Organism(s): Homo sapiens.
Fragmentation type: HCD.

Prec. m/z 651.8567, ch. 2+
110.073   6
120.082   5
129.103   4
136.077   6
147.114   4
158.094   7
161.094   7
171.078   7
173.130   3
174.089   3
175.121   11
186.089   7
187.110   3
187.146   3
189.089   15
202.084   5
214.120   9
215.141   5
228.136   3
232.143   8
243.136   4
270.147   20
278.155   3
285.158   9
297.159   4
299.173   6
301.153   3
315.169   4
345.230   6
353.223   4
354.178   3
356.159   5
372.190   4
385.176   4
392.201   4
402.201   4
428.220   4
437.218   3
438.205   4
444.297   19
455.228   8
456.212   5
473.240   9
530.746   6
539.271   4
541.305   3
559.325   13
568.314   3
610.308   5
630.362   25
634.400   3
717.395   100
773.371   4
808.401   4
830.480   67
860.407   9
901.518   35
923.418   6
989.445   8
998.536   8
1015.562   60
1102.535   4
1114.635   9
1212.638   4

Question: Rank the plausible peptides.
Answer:
  TSVNALSADVLGR | 0.99

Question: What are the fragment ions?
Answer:
ion	m/z
y1-NH3	158.094
a2	161.094
b2-H2O	171.078
y1	175.121
int NA	186.089
int SV	187.110
b2	189.089
int VN	214.120
y2	232.143
b3-H2O	270.147
int VNA	285.158
int NAL	299.173
int SVN	301.153
y3	345.230
int SVNA	372.190
b4-NH3	385.176
b4	402.201
y4	444.297
b5-H2O	455.228
b5-NH3	456.212
b5	473.240
y5	559.325
b6-H2O	568.314
y6	630.362
y7	717.395
y8	830.480
y9	901.518
y10-NH3	998.536
y10	1015.562
y11	1114.635

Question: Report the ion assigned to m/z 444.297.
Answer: The ion at m/z 444.297 is y4, corresponding to the last 4 residues (VLGR), charge 1+.

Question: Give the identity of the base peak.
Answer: m/z 717.395: y7, the last 7 residues (SADVLGR), charge 1+.